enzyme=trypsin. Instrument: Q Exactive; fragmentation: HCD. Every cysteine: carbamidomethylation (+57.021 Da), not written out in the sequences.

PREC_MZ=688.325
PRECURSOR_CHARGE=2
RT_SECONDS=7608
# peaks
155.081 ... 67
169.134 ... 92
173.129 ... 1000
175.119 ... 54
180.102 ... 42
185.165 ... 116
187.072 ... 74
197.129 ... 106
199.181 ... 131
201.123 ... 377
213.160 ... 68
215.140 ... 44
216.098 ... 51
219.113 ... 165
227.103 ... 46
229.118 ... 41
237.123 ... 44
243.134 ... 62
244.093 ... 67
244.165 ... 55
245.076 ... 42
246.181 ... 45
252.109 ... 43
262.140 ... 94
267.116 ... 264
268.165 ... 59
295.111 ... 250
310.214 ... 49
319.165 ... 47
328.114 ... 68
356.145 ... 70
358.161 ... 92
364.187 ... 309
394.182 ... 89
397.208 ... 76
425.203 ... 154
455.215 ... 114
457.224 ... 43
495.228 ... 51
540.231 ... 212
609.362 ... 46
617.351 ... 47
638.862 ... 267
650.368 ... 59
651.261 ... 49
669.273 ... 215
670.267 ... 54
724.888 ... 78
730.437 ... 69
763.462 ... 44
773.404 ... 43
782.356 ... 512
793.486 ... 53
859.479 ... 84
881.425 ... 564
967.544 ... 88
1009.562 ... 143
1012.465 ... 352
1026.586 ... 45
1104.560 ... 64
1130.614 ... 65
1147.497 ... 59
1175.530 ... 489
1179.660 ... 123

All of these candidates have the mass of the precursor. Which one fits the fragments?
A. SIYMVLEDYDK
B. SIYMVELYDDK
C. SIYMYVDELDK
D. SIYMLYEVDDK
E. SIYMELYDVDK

Candidate A, SIYMVLEDYDK. Matching b and y ions: 11 for A, 9 for B, 7 for C, 7 for D and 7 for E.

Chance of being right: 0.99
Peak assignments:
- a2, 173.13
- internal-VL-CO, 185.17
- b2, 201.12
- internal-VL, 213.16
- internal-LE-CO, 215.14
- internal-LE, 243.13
- internal-ED, 245.08
- y2, 262.14
- internal-YM-CO, 267.12
- internal-YM, 295.11
- internal-LED, 358.16
- b3, 364.19
- internal-YMV, 394.18
- y3, 425.20
- b4, 495.23
- y4, 540.23
- y5-H2O, 651.26
- y5, 669.27
- y6, 782.36
- y7, 881.43
- y8, 1012.47
- y9, 1175.53